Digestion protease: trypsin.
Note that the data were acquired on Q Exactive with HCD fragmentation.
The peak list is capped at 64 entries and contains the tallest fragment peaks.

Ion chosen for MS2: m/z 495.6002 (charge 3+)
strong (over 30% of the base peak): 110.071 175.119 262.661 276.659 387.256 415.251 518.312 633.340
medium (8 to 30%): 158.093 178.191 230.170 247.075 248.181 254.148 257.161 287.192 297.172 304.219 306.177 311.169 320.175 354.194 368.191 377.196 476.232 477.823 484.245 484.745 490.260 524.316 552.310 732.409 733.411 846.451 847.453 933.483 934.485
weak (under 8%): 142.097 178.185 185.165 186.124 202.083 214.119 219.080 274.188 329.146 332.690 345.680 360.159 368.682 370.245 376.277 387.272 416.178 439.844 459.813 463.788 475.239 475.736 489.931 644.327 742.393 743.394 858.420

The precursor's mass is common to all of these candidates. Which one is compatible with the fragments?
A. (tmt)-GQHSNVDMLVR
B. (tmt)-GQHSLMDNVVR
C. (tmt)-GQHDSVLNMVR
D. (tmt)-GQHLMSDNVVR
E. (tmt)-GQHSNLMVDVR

Option: A; peptide: (tmt)-GQHSNVDMLVR.

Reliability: 0.99
Identified fragments: immonium H = 110.071 | y1-NH3 = 158.093 | y1 = 175.119 | int NV-CO = 186.124 | int SN = 202.083 | int NV = 214.119 | int DM-CO = 219.080 | cleaved tag = 230.170 | int DM = 247.075 | y2-NH3 = 257.161 | y2 = 274.188 | b3^2 = 276.659 | b1 = 287.192 | b4-H2O^2 = 311.169 | b4^2 = 320.175 | int NVD = 329.146 | int DML = 360.159 | b5-H2O^2 = 368.191 | b5-NH3^2 = 368.682 | y3-NH3 = 370.245 | b5^2 = 377.196 | a2 = 387.256 | y3 = 387.272 | b2 = 415.251 | int SNVD = 416.178 | b7-H2O^2 = 475.239 | b7^2 = 484.245 | y4 = 518.312 | a3 = 524.316 | b3 = 552.310 | y5 = 633.340 | y6 = 732.409 | y7 = 846.451 | y8 = 933.483